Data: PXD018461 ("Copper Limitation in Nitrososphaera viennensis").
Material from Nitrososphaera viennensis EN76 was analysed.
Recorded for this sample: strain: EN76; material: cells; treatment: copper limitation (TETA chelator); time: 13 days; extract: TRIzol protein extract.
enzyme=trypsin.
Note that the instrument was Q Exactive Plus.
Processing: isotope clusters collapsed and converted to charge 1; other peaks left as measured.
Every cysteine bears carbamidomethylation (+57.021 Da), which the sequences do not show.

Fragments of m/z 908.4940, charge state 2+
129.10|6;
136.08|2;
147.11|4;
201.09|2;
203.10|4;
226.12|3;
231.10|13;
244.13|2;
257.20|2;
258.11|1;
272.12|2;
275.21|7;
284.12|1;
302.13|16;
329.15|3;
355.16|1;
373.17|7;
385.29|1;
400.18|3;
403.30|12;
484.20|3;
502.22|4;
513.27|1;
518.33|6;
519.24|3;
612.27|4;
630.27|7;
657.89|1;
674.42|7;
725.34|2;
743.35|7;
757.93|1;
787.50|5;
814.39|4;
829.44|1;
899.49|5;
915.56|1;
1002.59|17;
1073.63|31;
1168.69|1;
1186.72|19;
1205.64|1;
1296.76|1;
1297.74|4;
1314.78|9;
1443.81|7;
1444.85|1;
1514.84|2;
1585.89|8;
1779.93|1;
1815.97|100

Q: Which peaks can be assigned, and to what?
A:
  129.10 y1-H2O
  147.11 y1
  201.09 int EA
  203.10 a2
  231.10 b2
  244.13 int DK
  257.20 y2-H2O
  258.11 int EQ
  272.12 int EAA
  275.21 y2
  284.12 b3-H2O
  302.13 b3
  329.15 int AEQ
  355.16 b4-H2O
  373.17 b4
  385.29 y3-H2O
  400.18 int AAEQ
  403.30 y3
  484.20 b5-H2O
  502.22 b5
  518.33 y4
  612.27 b6-H2O
  630.27 b6
  657.89 y12++
  674.42 y6
  725.34 b7-H2O
  743.35 b7
  757.93 y14++
  787.50 y7
  814.39 b8
  899.49 prec-H2O++
  915.56 y8
  1002.59 y9
  1073.63 y10
  1186.72 y11
  1296.76 y12-H2O
  1297.74 y12-NH3
  1314.78 y12
  1443.81 y13
  1514.84 y14
  1585.89 y15
  1815.97 prec

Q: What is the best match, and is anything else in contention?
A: TEAAEQIASQLGVDKKK (99%)

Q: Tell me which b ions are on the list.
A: b2, b3, b4, b5, b6, b7 and b8.

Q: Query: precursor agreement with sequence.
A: -0.2 ppm, based on a calculated m/z of 908.4942.

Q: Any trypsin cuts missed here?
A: Missed sites: 2, after K15 and K16.